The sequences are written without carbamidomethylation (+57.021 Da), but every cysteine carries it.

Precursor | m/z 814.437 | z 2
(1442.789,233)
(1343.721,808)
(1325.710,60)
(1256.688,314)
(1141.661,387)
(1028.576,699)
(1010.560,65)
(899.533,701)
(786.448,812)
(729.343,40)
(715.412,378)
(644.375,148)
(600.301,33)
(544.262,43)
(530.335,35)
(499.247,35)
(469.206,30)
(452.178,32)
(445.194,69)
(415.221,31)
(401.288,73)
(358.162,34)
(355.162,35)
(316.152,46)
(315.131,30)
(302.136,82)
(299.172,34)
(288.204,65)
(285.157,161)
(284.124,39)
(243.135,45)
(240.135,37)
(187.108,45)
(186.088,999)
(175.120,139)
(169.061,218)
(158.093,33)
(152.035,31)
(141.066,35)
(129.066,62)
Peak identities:
| m/z | ion |
|---|---|
| 175.120 | y1 +R |
| 288.204 | y2 +L |
| 401.288 | y3 +I |
| 530.335 | y4 +E |
| 644.375 | y5 +N |
| 715.412 | y6 +A |
| 786.448 | y7 +A |
| 899.533 | y8 +I |
| 1028.576 | y9 +E |
| 1141.661 | y10 +L |
| 1256.688 | y11 +D |
| 1343.721 | y12 +S |
| 1442.789 | y13 +V |
| 186.088 | b2 +GQ |
| 285.157 | b3 +V |
| 600.301 | b6 +SDL |
| 729.343 | b7 +E |
| 1010.560 | y9-H2O |
| 1325.710 | y12-H2O |
| 169.061 | b2-NH3 |
| 355.162 | b4-NH3 |
| 469.206 | b5-H2O |
| 158.093 | a2 |
| 187.108 | int VS |
| 243.135 | int LE |
| 284.124 | int VSD-H2O |
| 302.136 | int VSD |
| 315.131 | int ANE |
| 316.152 | int SDL |
| 358.162 | int DLE |
| 415.221 | int VSDL |
| 445.194 | int SDLE |
Peptide call: GQVSDLEIAANEILR (99%)
PTMs: none
Elemental formula: C69H118N20O25
Theoretical neutral mass: 1626.8577 Da
Backbone bonds with an ion: 13 of 14
Order taken from the database: G1-Q2

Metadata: The sample was taken from Streptomyces rimosus subsp. rimosus. Recorded for this sample: material: cells. Proteins were subjected to digestion with trypsin. Measurements were performed with Q Exactive HF as the instrument. Where isotope peaks gave a fragment's charge, it was converted to its singly charged m/z.